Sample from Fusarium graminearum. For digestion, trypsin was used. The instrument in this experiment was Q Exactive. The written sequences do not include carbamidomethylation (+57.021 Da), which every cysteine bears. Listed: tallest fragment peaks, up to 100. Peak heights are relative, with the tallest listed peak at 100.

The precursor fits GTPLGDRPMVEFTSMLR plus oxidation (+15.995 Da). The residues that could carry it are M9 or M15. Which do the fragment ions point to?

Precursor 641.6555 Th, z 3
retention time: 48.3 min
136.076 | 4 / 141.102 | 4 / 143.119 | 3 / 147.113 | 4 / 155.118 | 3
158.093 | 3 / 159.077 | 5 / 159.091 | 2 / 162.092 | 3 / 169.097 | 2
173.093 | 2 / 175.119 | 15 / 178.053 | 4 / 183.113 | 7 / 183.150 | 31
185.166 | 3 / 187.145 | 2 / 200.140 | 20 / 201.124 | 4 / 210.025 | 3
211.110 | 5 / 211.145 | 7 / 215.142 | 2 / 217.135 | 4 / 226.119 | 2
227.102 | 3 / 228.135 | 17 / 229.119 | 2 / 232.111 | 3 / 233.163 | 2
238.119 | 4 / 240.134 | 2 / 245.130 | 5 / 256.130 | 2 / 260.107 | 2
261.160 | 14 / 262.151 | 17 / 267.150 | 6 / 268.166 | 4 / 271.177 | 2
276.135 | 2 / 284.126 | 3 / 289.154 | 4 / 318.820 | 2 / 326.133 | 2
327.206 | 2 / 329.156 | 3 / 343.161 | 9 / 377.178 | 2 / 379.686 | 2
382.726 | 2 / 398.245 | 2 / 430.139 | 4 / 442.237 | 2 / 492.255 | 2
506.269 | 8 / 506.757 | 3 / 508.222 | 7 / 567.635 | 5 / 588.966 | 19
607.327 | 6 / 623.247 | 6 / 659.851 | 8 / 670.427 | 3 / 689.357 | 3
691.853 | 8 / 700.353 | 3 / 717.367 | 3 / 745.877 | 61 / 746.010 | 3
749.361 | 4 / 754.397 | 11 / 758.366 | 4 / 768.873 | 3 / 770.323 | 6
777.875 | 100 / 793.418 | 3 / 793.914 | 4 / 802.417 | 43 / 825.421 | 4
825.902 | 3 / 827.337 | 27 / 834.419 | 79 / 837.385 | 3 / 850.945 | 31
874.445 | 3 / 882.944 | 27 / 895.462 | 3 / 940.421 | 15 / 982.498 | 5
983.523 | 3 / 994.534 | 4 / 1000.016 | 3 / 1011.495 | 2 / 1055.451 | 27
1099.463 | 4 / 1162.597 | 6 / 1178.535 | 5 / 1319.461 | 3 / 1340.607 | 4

y4 at 506.269, y5 at 607.327 and y6 at 754.397 can be explained by M9 but not by M15. The modified residue is M9: GTPLGDRPM(ox)VEFTSMLR.

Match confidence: 99%
Peak annotations:
  158.093 y1-NH3
  159.077 b2
  175.119 y1
  228.135 a3
  238.119 b3-H2O
  245.130 y4-NH3(2+)
  256.130 b3
  268.166 int(PLG)
  271.177 y2-NH3
  329.156 int(GDR)
  506.269 y4
  588.966 y15(3+)
  607.327 y5
  659.851 y11-CH4SO(2+)
  691.853 y11(2+)
  717.367 y12-CH4SO(2+)
  745.877 y13-CH4SO(2+)
  749.361 y12(2+)
  754.397 y6
  768.873 y13-H2O(2+)
  777.875 y13(2+)
  802.417 y14-CH4SO(2+)
  825.421 y14-H2O(2+)
  825.902 y14-NH3(2+)
  834.419 y14(2+)
  850.945 y15-CH4SO(2+)
  874.445 y15-NH3(2+)
  882.944 y15(2+)
  982.498 y8
  1162.597 y10-CH4SO